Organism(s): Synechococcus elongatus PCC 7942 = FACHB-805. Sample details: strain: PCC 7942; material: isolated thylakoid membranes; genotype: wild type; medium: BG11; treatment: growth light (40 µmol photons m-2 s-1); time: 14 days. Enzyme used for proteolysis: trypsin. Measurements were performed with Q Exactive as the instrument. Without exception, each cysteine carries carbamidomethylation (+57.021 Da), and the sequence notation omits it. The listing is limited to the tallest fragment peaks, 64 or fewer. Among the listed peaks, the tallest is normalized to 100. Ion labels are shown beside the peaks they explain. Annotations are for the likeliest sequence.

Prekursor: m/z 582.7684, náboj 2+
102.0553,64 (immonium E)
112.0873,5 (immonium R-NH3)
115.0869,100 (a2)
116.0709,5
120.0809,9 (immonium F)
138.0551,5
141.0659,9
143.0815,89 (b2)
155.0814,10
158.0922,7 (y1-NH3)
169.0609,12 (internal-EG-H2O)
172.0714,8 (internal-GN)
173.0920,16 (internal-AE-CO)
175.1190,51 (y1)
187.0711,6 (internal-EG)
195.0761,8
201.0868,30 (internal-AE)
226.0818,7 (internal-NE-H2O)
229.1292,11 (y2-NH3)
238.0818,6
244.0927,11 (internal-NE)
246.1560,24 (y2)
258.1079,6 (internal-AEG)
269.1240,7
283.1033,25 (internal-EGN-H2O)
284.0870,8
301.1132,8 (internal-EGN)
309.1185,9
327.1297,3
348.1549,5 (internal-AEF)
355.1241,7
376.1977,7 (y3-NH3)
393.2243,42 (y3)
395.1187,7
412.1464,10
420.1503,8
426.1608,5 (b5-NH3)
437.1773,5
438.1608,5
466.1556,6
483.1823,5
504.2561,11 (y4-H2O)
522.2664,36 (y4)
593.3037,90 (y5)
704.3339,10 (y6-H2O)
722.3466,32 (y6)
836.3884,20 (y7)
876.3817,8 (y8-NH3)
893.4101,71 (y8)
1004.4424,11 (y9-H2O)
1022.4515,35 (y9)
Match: AAEGNEAEFAR
Probability: 99%
Mods: none
Precursor mass error: +1.3 ppm
Matched intensity: 88%
Bond coverage: 9 of 10
Cleavage: one end was not made by the enzyme